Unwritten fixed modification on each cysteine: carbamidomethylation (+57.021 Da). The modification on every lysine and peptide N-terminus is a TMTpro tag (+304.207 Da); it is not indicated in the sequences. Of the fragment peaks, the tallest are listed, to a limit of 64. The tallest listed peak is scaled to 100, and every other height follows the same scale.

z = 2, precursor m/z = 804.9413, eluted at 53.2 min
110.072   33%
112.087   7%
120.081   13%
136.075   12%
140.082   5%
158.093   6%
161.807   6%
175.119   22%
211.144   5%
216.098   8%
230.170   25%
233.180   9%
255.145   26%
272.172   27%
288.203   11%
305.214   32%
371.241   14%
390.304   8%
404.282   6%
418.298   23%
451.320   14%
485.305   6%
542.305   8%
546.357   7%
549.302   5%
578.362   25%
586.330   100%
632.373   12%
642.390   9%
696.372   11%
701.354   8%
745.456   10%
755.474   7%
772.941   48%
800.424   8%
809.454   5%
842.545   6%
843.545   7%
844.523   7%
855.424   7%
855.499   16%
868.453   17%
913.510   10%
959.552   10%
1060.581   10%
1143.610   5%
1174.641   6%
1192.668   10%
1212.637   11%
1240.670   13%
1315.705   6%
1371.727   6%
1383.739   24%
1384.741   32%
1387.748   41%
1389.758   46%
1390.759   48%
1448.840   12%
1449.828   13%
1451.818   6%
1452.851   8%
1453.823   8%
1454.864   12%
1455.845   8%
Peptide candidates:
  PM[+15.9949]FIVN[+0.9840]TNVPR [0.95]
Mods: oxidation on M2 and deamidation on N6
Elemental formula: C66[13C]7H118N16[15N]2O20S
Precursor mass error: +0.9 ppm
Backbone bonds with an ion: 8 of 10
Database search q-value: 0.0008
From protein: Macrophage migration inhibitory factor (MIF, P14174)
Location: 2-12
Organism: Homo sapiens
Observed mass: 1607.868 Da
Order not fixed by the main ion series: P1-M2, T7-N8
Peak assignments:
110.072   33% n/a
112.087   7% imm(R-NH3)
120.081   13% imm(F)
136.075   12% n/a
140.082   5% n/a
158.093   6% y1-NH3
161.807   6% n/a
175.119   22% y1
211.144   5% n/a
216.098   8% n/a
230.170   25% n/a
233.180   9% n/a
255.145   26% y2-NH3
272.172   27% y2
288.203   11% n/a
305.214   32% intact tag
371.241   14% y3
390.304   8% n/a
404.282   6% n/a
418.298   23% n/a
451.320   14% n/a
485.305   6% b2-CH4SO
542.305   8% n/a
546.357   7% n/a
549.302   5% b2
578.362   25% n/a
586.330   100% y5
632.373   12% b3-CH4SO
642.390   9% n/a
696.372   11% b3
701.354   8% y6
745.456   10% b4-CH4SO
755.474   7% n/a
772.941   48% parent-CH4SO(2+)
800.424   8% y7
809.454   5% b4
842.545   6% n/a
843.545   7% n/a
844.523   7% b5-CH4SO
855.424   7% n/a
855.499   16% n/a
868.453   17% n/a
913.510   10% y8
959.552   10% b6-CH4SO
1060.581   10% y9
1143.610   5% y10-CH4SO
1174.641   6% b8-CH4SO
1192.668   10% n/a
1212.637   11% n/a
1240.670   13% n/a
1315.705   6% n/a
1371.727   6% n/a
1383.739   24% n/a
1384.741   32% n/a
1387.748   41% n/a
1389.758   46% n/a
1390.759   48% n/a
1448.840   12% n/a
1449.828   13% n/a
1451.818   6% n/a
1452.851   8% n/a
1453.823   8% n/a
1454.864   12% n/a
1455.845   8% n/a

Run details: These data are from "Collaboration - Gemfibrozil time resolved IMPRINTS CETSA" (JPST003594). This sample is of Homo sapiens origin. Sample conditions: strain: PC3; fraction: 12. Digestion: trypsin. Instrument used: Q Exactive. Fragmentation used: HCD.